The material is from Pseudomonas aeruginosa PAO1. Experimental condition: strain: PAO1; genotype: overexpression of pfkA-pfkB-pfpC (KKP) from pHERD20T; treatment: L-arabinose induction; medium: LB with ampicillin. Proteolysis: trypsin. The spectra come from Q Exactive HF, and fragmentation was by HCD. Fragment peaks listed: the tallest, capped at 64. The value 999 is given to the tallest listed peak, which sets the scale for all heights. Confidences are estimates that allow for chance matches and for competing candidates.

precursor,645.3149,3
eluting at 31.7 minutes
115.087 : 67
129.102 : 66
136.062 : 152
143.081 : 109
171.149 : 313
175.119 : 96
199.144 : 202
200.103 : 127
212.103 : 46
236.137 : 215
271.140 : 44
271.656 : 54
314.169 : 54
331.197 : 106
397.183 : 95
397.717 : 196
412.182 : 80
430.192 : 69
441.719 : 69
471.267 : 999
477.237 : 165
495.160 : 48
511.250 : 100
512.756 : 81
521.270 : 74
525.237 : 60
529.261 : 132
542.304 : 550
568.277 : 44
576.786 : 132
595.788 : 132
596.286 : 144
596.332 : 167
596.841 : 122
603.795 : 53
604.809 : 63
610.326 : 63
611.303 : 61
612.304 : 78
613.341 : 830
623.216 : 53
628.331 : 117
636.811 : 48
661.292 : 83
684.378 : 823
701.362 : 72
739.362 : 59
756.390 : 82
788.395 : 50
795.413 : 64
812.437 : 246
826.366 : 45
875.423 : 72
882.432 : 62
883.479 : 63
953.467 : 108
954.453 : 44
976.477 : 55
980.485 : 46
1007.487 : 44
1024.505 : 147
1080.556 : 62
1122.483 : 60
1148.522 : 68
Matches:
1. VVDNTVQGS(+79.97)AAQAAAPAQR, fairly high
PTMs: phosphorylation on S9 | Chemical formula: C76H129N26O31P | Monoisotopic mass: 1932.9055 Da | Precursor mass error: +9.0 ppm | Explained intensity: 67% | Bond coverage: 12 of 18 | From protein: Cell division protein FtsZ (ftsZ, P47204) | Position in protein: 326-344 | Taxon: Pseudomonas aeruginosa | Order not fixed by the main ion series: N4-T5, G8-A10, P16-Q18
Fragment ions: 115.087 int(AA-CO) | 143.081 int(AA) | 171.149 a2 | 175.119 y1 | 199.144 b2 | 200.103 int(AQ) | 236.137 y4^2 | 271.140 int(AAQ) | 271.656 y5^2 | 314.169 b3 | 430.192 int(VDNT) | 471.267 y4 | 511.250 b5-H2O | 529.261 b5 | 542.304 y5 | 604.809 y13-H3PO4^2 | 611.303 b6-NH3 | 613.341 y6 | 628.331 b6 | 684.378 y7 | 739.362 b7-NH3 | 756.390 b7 | 812.437 y8 | 882.432 b9-H3PO4 | 883.479 y9 | 953.467 b10-H3PO4 | 1024.505 b11-H3PO4 | 1080.556 y12-H3PO4 | 1122.483 b11